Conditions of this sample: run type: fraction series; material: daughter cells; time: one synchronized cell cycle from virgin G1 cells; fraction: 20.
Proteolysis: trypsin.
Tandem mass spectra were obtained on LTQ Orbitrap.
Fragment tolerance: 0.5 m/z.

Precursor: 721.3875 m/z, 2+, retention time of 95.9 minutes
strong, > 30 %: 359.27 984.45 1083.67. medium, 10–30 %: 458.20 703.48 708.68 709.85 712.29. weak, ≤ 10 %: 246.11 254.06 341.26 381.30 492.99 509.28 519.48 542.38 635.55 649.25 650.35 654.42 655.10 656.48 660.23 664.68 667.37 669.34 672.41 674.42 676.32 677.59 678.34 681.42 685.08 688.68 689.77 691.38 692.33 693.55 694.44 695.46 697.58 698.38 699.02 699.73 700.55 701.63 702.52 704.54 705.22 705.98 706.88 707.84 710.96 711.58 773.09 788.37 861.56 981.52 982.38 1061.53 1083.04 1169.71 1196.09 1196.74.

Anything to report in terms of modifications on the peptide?
Modified: yes (carbamidomethylation on C8 and a heavy SILAC label on K13).

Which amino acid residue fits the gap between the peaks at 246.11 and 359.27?
The difference is 113.16, which corresponds to leucine or isoleucine (L/I), residue mass 113.08.

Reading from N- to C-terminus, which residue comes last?
It is lysine (K).

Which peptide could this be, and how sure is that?
* NMIVPVLC[Carbamidomethyl]GASFK[Label:13C(6)] [98%]

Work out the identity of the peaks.
mz,ion
246.11,b2
359.27,b3
458.20,b4 or y4
712.29,precursor-H2O++
788.37,y7
984.45,y9 or b9
1083.67,y10
1196.74,y11

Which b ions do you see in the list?
b2 and b3.

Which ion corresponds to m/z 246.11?
m/z 246.11 is labelled b2, which refers to the first 2 residues (NM), charge 1+.

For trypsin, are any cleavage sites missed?
The peptide contains none.

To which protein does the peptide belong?
Ribosome-releasing factor 2, mitochondrial (MEF2, P39677), residues 296 to 308.